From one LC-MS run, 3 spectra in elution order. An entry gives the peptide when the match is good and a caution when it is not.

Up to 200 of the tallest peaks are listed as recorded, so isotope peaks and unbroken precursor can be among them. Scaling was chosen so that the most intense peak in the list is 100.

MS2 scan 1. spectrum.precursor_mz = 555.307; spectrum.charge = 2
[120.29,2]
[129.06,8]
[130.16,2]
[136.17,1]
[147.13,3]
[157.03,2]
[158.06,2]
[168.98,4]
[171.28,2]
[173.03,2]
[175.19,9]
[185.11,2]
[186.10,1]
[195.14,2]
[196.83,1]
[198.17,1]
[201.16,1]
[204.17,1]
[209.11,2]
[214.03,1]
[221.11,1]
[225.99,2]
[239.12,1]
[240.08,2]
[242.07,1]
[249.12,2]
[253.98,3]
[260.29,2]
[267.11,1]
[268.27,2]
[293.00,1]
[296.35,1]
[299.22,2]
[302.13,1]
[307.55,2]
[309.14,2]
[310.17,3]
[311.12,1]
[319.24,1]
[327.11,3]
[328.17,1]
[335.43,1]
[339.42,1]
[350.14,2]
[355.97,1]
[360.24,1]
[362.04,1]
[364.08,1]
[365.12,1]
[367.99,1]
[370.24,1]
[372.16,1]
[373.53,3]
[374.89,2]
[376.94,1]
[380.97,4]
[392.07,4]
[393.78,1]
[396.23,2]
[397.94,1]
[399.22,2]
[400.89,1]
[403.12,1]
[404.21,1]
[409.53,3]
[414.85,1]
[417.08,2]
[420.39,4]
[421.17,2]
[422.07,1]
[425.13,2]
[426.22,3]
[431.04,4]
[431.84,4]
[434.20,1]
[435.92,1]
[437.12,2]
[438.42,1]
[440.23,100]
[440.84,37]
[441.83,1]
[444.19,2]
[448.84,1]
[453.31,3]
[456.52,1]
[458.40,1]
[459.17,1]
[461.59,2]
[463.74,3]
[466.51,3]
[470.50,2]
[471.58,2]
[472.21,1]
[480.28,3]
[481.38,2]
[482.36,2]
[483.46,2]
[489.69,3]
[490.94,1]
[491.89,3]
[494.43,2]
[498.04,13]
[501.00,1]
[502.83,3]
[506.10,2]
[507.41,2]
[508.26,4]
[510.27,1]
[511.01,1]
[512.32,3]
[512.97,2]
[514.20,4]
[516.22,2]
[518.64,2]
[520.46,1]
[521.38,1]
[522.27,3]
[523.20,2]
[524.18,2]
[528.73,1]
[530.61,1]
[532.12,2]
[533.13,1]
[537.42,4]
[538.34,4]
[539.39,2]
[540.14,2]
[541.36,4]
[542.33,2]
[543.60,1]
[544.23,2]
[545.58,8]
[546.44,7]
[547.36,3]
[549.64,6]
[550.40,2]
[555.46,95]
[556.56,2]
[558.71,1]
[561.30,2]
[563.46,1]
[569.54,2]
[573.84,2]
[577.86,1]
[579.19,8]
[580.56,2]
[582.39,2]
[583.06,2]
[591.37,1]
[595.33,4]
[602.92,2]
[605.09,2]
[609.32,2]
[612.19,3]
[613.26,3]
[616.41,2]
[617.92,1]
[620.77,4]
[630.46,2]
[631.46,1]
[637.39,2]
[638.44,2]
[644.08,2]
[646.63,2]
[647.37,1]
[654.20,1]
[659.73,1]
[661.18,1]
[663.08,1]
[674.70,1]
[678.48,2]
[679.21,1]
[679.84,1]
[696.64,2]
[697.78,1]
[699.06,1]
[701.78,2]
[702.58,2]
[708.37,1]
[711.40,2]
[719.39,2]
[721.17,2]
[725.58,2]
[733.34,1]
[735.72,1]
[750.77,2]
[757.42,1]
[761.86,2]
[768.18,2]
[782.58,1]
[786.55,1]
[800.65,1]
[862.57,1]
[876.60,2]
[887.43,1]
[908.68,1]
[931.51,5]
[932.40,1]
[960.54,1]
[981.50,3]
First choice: not identified
Observed mass: 1108.599 Da

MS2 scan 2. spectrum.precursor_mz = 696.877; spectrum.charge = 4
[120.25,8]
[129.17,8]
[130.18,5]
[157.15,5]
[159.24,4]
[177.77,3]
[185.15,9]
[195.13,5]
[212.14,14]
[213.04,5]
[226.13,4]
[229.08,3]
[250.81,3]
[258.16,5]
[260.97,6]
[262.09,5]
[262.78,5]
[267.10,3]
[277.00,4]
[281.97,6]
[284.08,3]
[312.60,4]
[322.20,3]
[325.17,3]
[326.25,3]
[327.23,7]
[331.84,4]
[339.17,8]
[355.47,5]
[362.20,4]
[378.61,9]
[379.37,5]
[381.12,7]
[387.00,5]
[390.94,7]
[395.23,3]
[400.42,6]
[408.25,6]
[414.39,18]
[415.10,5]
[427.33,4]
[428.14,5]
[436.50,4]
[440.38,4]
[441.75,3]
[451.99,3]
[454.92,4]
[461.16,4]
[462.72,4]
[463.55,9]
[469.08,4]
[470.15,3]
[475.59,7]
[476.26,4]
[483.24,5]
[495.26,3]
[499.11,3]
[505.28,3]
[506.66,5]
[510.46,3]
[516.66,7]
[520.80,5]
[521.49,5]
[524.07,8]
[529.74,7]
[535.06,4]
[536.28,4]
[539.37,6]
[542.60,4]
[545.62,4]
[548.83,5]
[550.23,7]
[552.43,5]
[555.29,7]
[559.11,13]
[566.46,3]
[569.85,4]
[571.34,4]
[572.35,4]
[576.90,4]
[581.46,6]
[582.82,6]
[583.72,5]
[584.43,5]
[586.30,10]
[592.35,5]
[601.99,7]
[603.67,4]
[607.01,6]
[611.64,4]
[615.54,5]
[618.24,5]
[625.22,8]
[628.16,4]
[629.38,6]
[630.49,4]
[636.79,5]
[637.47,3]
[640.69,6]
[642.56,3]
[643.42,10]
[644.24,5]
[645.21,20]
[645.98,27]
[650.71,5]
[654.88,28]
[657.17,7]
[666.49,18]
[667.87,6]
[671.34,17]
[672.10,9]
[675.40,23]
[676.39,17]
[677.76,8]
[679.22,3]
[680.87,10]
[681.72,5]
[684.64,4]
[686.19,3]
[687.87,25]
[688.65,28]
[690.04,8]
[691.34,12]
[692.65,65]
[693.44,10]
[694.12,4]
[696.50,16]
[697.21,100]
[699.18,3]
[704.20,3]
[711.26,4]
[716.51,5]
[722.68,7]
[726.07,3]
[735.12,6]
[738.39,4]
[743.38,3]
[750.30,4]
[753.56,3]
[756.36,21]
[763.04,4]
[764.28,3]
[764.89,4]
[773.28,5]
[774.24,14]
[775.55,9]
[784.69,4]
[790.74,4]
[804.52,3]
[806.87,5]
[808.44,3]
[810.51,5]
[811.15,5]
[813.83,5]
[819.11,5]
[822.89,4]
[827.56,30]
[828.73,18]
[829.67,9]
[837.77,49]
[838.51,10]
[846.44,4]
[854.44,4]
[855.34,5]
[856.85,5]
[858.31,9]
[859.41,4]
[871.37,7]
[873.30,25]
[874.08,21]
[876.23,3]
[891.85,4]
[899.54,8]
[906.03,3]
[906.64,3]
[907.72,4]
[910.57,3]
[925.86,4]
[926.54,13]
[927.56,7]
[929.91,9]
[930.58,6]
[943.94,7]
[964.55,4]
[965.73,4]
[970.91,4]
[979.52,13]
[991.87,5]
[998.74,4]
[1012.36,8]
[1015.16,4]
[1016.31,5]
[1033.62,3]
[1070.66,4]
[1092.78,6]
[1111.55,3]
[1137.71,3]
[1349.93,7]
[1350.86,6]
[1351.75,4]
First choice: no confident match
Observed mass: 2783.479 Da

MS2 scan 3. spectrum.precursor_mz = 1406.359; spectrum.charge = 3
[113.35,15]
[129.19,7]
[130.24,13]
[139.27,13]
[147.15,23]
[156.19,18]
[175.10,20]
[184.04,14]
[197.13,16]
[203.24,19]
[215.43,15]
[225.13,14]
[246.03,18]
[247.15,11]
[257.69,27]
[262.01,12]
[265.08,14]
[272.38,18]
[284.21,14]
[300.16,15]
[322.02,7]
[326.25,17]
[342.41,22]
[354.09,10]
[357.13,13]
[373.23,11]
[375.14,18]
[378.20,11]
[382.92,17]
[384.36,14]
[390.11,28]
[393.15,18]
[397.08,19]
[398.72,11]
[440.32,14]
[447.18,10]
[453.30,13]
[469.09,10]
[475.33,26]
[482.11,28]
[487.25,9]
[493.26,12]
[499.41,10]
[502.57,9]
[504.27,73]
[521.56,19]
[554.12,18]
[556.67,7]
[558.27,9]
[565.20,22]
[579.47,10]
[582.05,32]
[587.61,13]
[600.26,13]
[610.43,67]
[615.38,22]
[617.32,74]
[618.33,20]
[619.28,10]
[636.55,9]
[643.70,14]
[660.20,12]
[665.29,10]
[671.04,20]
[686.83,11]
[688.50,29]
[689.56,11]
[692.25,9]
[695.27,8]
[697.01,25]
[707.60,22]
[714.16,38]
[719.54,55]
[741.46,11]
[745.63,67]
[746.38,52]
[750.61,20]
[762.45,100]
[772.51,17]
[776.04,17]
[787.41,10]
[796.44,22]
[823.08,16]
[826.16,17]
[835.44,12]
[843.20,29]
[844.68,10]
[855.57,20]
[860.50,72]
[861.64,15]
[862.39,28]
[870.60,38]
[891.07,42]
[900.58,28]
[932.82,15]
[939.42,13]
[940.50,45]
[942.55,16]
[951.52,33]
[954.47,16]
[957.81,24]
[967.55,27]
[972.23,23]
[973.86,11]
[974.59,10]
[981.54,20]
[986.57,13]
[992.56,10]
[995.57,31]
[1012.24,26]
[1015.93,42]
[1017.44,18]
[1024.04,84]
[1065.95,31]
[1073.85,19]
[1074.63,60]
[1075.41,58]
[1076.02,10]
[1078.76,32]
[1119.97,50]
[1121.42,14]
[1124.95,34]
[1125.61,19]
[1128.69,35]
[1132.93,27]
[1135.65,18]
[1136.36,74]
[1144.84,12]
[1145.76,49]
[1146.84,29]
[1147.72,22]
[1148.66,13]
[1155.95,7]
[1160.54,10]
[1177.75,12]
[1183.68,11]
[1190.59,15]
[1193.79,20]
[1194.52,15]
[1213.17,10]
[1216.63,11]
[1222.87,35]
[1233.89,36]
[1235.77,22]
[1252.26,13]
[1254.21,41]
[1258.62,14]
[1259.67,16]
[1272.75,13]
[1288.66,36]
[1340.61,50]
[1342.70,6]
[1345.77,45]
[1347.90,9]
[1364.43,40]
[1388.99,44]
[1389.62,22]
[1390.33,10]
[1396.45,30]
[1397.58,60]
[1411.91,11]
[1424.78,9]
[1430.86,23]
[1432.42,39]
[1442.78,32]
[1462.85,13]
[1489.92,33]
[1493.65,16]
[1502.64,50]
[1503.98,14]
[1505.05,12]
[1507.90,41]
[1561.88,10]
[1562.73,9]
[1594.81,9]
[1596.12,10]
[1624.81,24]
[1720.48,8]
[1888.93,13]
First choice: no reliable match
Observed mass: 4216.055 Da

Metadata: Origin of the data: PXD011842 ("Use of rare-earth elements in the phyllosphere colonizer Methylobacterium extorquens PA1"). organism=Methylorubrum extorquens PA1. The sample: strain: PA1; material: bacterial cells; setting: in planta (Arabidopsis thaliana phyllosphere). Cleavage enzyme: trypsin. Peptides were fragmented with HCD and the spectra were recorded on Orbitrap Fusion. Expect fragment mass errors of up to 0.5 m/z.